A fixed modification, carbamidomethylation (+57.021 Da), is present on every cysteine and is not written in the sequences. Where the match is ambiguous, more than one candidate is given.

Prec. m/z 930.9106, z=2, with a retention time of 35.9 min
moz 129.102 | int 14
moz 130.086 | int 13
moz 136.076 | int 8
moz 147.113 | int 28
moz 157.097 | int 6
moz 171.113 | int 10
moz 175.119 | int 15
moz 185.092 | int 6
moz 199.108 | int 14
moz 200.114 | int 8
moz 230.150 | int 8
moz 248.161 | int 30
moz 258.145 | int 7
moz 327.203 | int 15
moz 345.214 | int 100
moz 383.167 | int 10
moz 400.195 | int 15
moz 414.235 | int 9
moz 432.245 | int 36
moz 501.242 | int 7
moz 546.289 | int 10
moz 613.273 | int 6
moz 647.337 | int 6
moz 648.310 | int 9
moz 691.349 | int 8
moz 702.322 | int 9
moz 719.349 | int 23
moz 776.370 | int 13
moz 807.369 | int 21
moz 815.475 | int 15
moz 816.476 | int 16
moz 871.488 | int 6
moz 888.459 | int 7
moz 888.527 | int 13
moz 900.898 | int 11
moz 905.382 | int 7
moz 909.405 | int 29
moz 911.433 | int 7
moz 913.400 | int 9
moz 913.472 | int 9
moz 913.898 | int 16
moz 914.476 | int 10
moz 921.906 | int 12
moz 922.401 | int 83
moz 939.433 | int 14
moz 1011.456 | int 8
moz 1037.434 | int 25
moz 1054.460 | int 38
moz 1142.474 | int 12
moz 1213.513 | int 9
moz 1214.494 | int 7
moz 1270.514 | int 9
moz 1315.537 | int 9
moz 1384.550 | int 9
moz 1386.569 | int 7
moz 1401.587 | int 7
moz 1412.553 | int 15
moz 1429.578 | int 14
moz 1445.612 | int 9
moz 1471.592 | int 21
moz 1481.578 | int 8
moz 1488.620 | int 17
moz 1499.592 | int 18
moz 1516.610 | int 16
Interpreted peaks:
147.113: y1 +K
248.161: y2 +T
345.214: y3 +P
432.245: y4 +S
546.289: y5 +N
647.337: y6 +T
807.369: y7 +C
922.401: y8 +D
1142.474: y10 +GY
1213.513: y11 +A
200.114: b1 +[Carbamyl]-R
400.195: b3 +AE
501.242: b4 +T
648.310: b5 +F
719.349: b6 +A
776.370: b7 +G
939.433: b8 +Y
1054.460: b9 +D
1214.494: b10 +C
1315.537: b11 +T
1429.578: b12 +N
1516.610: b13 +S
129.102: y1-H2O
130.086: y1-NH3
230.150: y2-H2O
327.203: y3-H2O
414.235: y4-H2O
383.167: b3-NH3
702.322: b6-NH3
1037.434: b9-NH3
1412.553: b12-NH3
1499.592: b13-NH3
691.349: a6
911.433: a8
1401.587: a12
1488.620: a13
921.906: precursor-H2O++
157.097: int SP-CO
171.113: int PT-CO
185.092: int SP
199.108: int PT
136.076: Imm-Y
Best match: [Carbamyl]-RAETFAGYDCTNSPTK
Confidence: 99%
Intensity explained: 75%
Species: Homo sapiens
Neutral mass: 1859.807 Da

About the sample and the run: The sample material stems from Homo sapiens. Sample conditions: clinical group: histologically normal; time: adult; material: CD4+ T cells; extract: basic reversed-phase peptide fractionation; method: basic reversed-phase fractionation, LTQ Orbitrap Elite; fraction: 23. Digested with trypsin. Peptides were fragmented with HCD.